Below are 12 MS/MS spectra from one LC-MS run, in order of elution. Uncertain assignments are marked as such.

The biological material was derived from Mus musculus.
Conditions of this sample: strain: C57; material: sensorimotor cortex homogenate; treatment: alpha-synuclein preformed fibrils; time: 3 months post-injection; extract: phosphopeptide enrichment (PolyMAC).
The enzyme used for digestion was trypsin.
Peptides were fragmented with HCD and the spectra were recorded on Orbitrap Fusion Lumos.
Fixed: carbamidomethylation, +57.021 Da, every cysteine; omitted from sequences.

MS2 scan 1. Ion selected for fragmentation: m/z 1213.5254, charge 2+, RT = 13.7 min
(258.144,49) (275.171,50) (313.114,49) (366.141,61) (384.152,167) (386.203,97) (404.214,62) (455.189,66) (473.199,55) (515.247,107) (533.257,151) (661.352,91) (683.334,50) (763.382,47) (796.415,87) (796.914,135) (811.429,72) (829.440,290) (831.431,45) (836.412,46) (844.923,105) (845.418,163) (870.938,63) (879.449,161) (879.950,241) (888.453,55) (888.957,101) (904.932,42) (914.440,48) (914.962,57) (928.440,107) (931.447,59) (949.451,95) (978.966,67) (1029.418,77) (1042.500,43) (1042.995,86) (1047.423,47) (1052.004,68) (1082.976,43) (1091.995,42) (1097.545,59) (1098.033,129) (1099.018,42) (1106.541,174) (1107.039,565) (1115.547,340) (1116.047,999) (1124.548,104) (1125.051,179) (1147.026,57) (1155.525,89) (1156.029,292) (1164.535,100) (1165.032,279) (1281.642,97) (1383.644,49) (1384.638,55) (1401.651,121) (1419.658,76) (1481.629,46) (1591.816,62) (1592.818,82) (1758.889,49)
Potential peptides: {"ENSAAPS(ph)PGRPQSAS(ph)PAKEEQK": 0.75, "ENSAAPS(ph)PGRPQS(ph)ASPAKEEQK": 0.10}
The fragments leave the site open.
Peak labels (top candidate): 829.44 y7, 384.15 b4-H2O, 533.26 y4, 796.91 y15-H3PO4++ isotope, 928.44 y17-H3PO4++, 515.25 y4-H2O, 1164.54 precursor-H3PO4++, 386.20 y3-H2O, 1281.64 y12-H3PO4, 949.45 b10-H3PO4, 661.35 y5, 796.42 y15-H3PO4++, 1043.00 y20-H3PO4++, 1592.82 y15-H3PO4 isotope, 1029.42 b10-H2O, 811.43 y7-H2O, 455.19 b5-H2O, 404.21 y3, 1591.82 y15-H3PO4, 473.20 b5, 275.17 y2, 683.33 int. PAKEEQ, 258.14 y2-NH3, 313.11 b3-H2O, 1047.42 b10, 1082.98 y20-H2O++

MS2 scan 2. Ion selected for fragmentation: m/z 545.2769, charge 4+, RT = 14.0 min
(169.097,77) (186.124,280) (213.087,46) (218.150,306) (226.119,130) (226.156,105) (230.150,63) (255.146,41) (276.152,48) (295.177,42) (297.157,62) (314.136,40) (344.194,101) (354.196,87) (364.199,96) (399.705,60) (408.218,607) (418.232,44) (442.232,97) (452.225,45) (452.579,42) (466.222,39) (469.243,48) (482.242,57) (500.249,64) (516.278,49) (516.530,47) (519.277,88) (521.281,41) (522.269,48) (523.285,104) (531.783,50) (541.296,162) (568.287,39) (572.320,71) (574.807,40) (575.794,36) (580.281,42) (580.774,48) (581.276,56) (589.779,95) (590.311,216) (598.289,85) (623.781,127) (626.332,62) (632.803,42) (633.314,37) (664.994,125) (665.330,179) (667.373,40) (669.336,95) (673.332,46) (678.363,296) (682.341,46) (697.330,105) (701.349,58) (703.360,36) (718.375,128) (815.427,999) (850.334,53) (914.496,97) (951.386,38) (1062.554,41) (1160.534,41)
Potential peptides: {"GKSASS(ph)PKPDTKVPQATAEAK": 0.70, "GKSAS(ph)SPKPDTKVPQATAEAK": 0.25}
The fragments leave the site open.
Peak labels (top candidate): 815.43 y8, 408.22 y8++, 218.15 y2, 678.36 y13++, 186.12 b2, 590.31 y6, 665.33 y19+++ isotope, 541.30 int. PDTKV, 226.12 int. PQ, 718.38 y7, 664.99 y19+++, 226.16 int. PK, 344.19 b4, 442.23 int. KPDT, 914.50 y9, 519.28 y5, 598.29 int. PQATAE, 169.10 b2-NH3, 572.32 y11++, 500.25 b6-H3PO4, 230.15 int. TK, 297.16 int. PQA, 399.71 y8-NH3++, 701.35 y7-NH3, 469.24 b10-H3PO4++, 682.34 b13++, 673.33 b13-H2O++, 213.09 int. PD, 418.23 y4, 452.58 y13+++, 632.80 b12++, 255.15 b3-H2O, 314.14 int. PDT

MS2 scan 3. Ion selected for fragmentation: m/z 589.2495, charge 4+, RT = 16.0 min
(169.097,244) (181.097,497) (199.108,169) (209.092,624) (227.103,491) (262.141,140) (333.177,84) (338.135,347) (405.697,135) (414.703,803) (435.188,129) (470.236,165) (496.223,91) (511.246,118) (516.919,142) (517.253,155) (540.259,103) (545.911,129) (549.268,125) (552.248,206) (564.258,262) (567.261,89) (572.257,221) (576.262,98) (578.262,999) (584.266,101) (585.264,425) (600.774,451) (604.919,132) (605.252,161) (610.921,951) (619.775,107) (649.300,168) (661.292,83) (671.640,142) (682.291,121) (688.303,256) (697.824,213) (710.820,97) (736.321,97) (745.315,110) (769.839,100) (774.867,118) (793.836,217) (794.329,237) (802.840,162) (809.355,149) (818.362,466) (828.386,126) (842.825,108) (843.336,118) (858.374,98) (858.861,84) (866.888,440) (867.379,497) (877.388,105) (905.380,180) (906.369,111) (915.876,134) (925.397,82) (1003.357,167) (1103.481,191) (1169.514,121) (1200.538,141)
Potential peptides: {"EPEPAPPYHS(ph)PEDSRDHADK": 0.99}
Mods: phosphorylation on S10
Molecular formula: C97H141N28O39P
Residues whose order the peaks leave open: E1-P2, E3-A5, P6-S10, P11-D13, S14-R15, D19-K20
Peak labels: 610.92 y15+++, 414.70 y7++, 209.09 b2-H2O, 227.10 b2, 818.36 y14-H3PO4++, 866.89 y15-H3PO4++, 585.26 y5, 338.14 b3-H2O, 688.30 y12-H3PO4++, 169.10 int. PA, 199.11 a2, 470.24 y4, 262.14 y2, 405.70 y7-H2O++, 915.88 y15++, 435.19 b4-H2O, 1169.51 y10, 619.78 y11-H3PO4++, 769.84 y13-H3PO4++, 576.26 y10-H2O++, 496.22 int. SRDH, 333.18 y3

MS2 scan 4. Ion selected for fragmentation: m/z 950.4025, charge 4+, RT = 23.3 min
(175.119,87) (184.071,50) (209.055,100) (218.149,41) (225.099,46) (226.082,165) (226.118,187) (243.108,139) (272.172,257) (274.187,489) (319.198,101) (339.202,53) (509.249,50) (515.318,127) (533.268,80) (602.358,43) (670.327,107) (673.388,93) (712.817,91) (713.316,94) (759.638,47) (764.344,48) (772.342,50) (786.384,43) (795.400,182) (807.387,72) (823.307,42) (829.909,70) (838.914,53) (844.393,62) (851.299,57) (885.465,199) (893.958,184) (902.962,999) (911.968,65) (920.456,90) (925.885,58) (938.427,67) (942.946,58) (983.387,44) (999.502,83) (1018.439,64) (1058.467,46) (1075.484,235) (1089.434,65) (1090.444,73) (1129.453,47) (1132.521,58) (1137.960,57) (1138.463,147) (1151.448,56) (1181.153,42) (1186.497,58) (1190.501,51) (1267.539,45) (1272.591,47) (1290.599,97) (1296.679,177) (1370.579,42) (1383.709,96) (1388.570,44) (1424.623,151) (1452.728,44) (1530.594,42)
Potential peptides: {"NQPQLCAGHTCGLSPPDDCEHPHDHMHHGSDVR": 0.90}
Mods: only the fixed ones
Molecular formula: C153H228N54O53S4
Residues whose order the peaks leave open: N1-Q2, P3-C11, G12-S14, P16-D17, C19-H21, P22-H23, G29-D31
Peak labels: 274.19 y2, 1075.48 y9, 226.08 b2-NH3, 1424.62 y12, 1138.46 y19++ isotope, 243.11 b2, 670.33 y6, 713.32 y12++ isotope, 712.82 y12++, 175.12 y1, 533.27 y5, 807.39 y7, 938.43 y8, 1089.43 y18++, 925.89 y15++, 1137.96 y19++, 339.20 int. PQL, 1190.50 y10, 772.34 y13-H2O++, 1129.45 y19-NH3++, 1058.47 y9-NH3, 225.10 b2-H2O, 1267.54 b11, 983.39 y16++

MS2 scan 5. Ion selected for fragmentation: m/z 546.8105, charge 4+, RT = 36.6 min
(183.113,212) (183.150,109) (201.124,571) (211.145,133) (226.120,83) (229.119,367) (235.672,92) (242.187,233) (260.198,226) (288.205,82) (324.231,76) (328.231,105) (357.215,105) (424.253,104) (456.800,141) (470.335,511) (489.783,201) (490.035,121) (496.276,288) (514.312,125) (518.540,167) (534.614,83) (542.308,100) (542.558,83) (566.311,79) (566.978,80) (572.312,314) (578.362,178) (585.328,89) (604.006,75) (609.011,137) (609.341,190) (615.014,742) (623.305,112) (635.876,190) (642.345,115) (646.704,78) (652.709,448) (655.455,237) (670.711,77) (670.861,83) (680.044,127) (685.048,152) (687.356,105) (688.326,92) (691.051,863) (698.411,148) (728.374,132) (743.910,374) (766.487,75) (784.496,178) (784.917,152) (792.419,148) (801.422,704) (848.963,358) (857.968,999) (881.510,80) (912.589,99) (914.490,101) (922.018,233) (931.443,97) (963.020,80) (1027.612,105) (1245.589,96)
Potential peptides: {"RFFTS(ph)LVLLDLISEIPLK": 0.60, "RFFT(ph)SLVLLDLISEIPLK": 0.25}
The fragments leave the site open.
Peak labels (top candidate): 470.34 y4, 242.19 y2-H2O, 260.20 y2, 784.92 b13-NH3++, 456.80 y8++, 514.31 y9++, 1027.61 y9, 914.49 b15++, 542.31 precursor-H2O++++, 912.59 y8, 931.44 b7, 235.67 y4++, 542.56 precursor-NH3++++, 963.02 b16++

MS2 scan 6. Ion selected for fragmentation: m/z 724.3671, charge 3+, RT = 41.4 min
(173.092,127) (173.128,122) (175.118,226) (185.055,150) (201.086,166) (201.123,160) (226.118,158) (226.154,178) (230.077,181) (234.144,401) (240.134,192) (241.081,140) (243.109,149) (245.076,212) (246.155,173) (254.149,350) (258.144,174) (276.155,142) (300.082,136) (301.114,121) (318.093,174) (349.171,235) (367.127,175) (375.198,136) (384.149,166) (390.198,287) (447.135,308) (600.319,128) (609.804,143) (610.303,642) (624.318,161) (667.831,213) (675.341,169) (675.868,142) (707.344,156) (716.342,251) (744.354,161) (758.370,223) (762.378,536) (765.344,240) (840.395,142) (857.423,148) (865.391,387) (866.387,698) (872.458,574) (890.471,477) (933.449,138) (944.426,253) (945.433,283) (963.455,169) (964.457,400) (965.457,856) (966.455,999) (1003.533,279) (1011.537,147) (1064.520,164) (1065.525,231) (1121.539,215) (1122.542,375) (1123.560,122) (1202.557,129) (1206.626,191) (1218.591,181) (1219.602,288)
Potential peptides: {"ANDKLDTVLEKSEEHIDSK": 0.90}
Mods: none
Molecular formula: C91H151N25O36
Residues whose order the peaks leave open: A1-D3, K4-T7, L9-K11, S12-I16, S18-K19
Peak labels: 234.14 y2, 945.43 y8 isotope, 944.43 y8, 349.17 y3, 758.37 b7, 857.42 b8, 840.40 b8-NH3, 301.11 b3

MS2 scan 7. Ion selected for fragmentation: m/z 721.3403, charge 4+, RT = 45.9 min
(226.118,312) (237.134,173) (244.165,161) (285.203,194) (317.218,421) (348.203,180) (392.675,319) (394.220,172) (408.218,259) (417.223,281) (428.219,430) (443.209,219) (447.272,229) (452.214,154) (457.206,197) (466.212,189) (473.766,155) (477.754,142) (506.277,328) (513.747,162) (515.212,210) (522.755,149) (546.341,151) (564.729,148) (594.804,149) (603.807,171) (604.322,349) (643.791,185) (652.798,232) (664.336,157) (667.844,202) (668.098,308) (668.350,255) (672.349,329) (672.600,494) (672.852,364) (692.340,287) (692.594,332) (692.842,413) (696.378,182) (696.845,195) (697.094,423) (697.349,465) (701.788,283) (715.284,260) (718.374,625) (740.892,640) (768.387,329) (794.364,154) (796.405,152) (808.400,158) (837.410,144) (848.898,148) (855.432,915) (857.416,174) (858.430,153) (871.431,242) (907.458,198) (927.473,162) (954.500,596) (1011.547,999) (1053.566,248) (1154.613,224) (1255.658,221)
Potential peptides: {"RKS(ph)S(ph)SSVHLMEPQTTVVHNATDGIK": 0.20, "RKS(ph)SS(ph)SVHLMEPQTTVVHNATDGIK": 0.15, "RKS(ph)SSS(ph)VHLMEPQTTVVHNATDGIK": 0.15, "RKSS(ph)S(ph)SVHLMEPQTTVVHNATDGIK": 0.15}
The fragments leave the site open.
Peak labels (top candidate): 855.43 y8, 740.89 y14++, 718.37 y7, 954.50 y9, 697.35 precursor-H3PO4++++ 2nd isotope, 428.22 y8++, 697.09 precursor-H3PO4++++ isotope, 317.22 y3, 604.32 y6, 226.12 int. PQ, 701.79 b11++, 1053.57 y10, 652.80 b11-H3PO4++, 1154.61 y11, 1255.66 y12, 696.85 precursor-H3PO4++++, 285.20 b2, 466.21 b8-H3PO4++, 237.13 int. VH, 927.47 y17++, 664.34 y18+++, 794.36 b7-H3PO4, 796.41 y15-H2O++, 522.76 b9-H3PO4++, 477.75 y9++

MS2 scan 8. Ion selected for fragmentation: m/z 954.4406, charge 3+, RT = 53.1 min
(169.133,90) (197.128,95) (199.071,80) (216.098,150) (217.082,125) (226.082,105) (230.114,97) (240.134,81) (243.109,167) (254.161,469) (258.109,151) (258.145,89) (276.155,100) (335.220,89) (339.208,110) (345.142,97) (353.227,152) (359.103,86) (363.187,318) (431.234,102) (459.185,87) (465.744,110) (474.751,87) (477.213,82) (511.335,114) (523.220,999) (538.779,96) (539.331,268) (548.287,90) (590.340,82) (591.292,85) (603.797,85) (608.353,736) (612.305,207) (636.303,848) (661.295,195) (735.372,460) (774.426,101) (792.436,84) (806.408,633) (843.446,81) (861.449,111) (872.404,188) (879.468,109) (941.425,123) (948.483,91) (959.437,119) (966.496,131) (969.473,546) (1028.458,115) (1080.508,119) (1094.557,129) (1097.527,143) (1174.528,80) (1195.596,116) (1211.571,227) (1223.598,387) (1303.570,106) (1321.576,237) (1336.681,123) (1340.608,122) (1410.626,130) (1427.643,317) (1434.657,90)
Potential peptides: {"RPVSVS(ph)PSSSQEISENQYAVICSEK": 0.98}
Mods: phosphorylation on S6
Molecular formula: C116H190N33O47PS
Residues whose order the peaks leave open: R1-P2, S4-V5, S6-E12, E24-K25
Peak labels: 523.22 y4, 636.30 y5, 608.35 b6-H3PO4, 806.41 y7, 969.47 y8, 254.16 b2, 735.37 y6, 1223.60 b12-H3PO4, 363.19 y3, 1427.64 y12, 539.33 b5, 1321.58 b12, 1211.57 y10, 612.31 b12-H3PO4++, 661.30 b12++, 872.40 b8-H2O, 243.11 int. NQ, 353.23 b3, 258.11 int. QE, 216.10 int. SQ, 1097.53 y9, 966.50 b10-H3PO4, 1410.63 y12-NH3, 1094.56 b11-H3PO4, 217.08 int. SE, 1336.68 b13-H3PO4, 1340.61 y11, 1080.51 y9-NH3, 959.44 b9-H2O, 1028.46 b18++, 511.34 a5, 879.47 b9-H3PO4, 1303.57 b12-H2O, 276.16 y2, 230.11 int. QE-CO, 345.14 int. SQE, 197.13 int. PV, 1434.66 b13, 169.13 int. PV-CO, 335.22 b3-H2O, 258.15 y2-H2O, 459.19 int. SENQ, 792.44 b8-H3PO4, 477.21 int. NQYA, 1174.53 b11-H2O, 199.07 int. SE-H2O

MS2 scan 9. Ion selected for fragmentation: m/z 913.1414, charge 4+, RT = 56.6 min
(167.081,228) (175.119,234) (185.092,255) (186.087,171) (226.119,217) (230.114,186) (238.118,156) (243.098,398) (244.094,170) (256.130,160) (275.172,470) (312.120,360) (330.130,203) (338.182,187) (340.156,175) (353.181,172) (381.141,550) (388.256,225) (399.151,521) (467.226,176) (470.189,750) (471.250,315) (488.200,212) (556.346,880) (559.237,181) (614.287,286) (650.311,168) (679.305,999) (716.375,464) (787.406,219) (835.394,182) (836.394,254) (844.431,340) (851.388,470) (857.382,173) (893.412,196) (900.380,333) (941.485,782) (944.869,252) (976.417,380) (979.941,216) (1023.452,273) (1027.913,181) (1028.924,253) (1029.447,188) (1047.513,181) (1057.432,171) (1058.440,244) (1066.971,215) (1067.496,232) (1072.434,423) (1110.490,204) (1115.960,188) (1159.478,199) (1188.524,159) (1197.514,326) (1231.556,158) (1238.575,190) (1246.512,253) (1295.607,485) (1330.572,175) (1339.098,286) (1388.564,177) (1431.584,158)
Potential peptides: {"AESSAATQS(ph)PSVSSSSSGAEPSALGGGGGS(ph)PGACPALGAK": 0.35, "AESS(ph)AATQSPSVSSSSSGAEPSALGGGGGS(ph)PGACPALGAK": 0.05}
The fragments leave the site open.
Peak labels (top candidate): 556.35 y6, 941.49 y10, 1295.61 y16-H3PO4, 275.17 y3, 716.38 y7, 844.43 y9, 471.25 y10++, 388.26 y4, 787.41 y8, 226.12 int. PGA, 230.11 int. SAA, 256.13 int. PSA, 238.12 int. PSA-H2O

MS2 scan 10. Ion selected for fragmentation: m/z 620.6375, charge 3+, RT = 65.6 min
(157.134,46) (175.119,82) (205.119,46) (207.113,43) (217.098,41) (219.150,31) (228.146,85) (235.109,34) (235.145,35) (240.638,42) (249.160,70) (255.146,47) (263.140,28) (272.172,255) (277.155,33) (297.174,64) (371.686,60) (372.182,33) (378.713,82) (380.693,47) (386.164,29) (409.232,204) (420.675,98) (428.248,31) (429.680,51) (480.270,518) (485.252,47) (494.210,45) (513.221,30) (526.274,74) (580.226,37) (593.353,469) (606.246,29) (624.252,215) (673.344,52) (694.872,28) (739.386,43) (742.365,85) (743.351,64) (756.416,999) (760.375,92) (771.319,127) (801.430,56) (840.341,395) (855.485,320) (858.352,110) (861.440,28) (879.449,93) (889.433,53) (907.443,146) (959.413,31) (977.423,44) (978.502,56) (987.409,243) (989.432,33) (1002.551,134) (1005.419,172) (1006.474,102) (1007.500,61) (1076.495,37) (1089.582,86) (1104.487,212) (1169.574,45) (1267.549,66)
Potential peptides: {"RAS(ph)TQFSFVYLAHPR": 0.80, "RAST(ph)QFSFVYLAHPR": 0.20}
The fragments leave the site open.
Peak labels (top candidate): 756.42 y6, 480.27 y4, 593.35 y5, 840.34 b7-H2O, 855.49 y7, 272.17 y2, 987.41 b8-H2O, 624.25 b5, 1104.49 b9, 409.23 y3, 1005.42 b8, 907.44 b8-H3PO4, 1002.55 y8, 771.32 b6, 858.35 b7, 420.68 b7-H2O++, 760.38 b7-H3PO4, 1089.58 y9, 228.15 b2, 175.12 y1, 378.71 y6++, 526.27 b5-H3PO4, 249.16 int. YL-CO, 1267.55 b10, 673.34 b6-H3PO4, 429.68 b7++, 380.69 b7-H3PO4++, 255.15 y2-NH3, 485.25 int. YLAH, 205.12 y3++, 494.21 b8-H2O++, 1169.57 b10-H3PO4, 977.42 a8, 207.11 int. FS-CO, 739.39 y6-NH3, 240.64 y4++, 217.10 int. FS-H2O, 1076.50 a9, 235.15 int. VY-CO, 235.11 int. FS, 277.16 int. YL, 428.25 y7++, 386.16 b6++, 606.25 b5-H2O, 263.14 int. VY

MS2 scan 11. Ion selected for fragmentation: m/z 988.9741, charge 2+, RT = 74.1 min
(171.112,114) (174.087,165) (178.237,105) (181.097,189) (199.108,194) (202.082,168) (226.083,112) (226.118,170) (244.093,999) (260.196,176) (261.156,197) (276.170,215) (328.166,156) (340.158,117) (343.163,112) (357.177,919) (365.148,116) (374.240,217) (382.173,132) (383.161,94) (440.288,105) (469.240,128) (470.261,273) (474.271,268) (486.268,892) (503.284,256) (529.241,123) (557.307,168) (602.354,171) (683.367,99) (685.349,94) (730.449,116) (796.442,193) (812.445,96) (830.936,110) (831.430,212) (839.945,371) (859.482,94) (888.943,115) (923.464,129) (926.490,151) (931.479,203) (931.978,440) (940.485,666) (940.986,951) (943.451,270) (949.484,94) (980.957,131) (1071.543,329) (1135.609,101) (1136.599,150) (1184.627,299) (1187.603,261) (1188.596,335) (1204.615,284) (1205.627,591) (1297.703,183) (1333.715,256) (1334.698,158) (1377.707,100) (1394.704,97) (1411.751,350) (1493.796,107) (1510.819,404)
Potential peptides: {"NSPTFKS(ph)FEEKVENLK": 0.85}
Mods: phosphorylation on S7
Molecular formula: C85H134N21O31P
Residues whose order the peaks leave open: N1-S2, P3-S7, F8-E9, L15-K16
Peak labels: 1204.62 y10-H3PO4, 503.28 y4, 374.24 y3, 260.20 y2, 602.35 y5, 202.08 b2, 174.09 a2, 382.17 b4-H2O, 529.24 b5-H2O, 730.45 y6, 1135.61 y9, 383.16 b4-NH3, 859.48 y7

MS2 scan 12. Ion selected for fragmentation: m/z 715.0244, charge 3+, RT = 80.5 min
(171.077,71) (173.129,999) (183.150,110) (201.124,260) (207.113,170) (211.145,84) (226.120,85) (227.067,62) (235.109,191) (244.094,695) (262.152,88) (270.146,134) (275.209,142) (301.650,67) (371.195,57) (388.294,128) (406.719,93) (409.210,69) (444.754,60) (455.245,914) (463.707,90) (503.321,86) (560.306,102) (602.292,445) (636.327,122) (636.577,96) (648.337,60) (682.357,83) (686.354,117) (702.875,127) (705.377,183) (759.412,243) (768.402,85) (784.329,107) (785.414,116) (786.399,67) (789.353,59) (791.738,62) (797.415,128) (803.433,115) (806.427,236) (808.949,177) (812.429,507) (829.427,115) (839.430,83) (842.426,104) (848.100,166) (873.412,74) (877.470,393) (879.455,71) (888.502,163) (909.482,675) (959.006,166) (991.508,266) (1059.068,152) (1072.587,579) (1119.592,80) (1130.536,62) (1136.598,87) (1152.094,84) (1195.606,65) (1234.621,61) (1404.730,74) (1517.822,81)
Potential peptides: {"AYVPLES(ph)PPTVPPLPNESR": 0.85}
Mods: phosphorylation on S7
Molecular formula: C94H148N23O32P
Residues whose order the peaks leave open: A1-Y2, V3-V11, P13-L14, P15-E17, S18-R19
Peak labels: 455.25 y8++, 909.48 y8, 812.43 y7, 602.29 y5, 235.11 b2, 207.11 a2, 406.72 y7++, 262.15 y2, 1136.60 b11-H3PO4, 839.43 b8-H3PO4, 301.65 y5++, 648.34 int. PPLPNE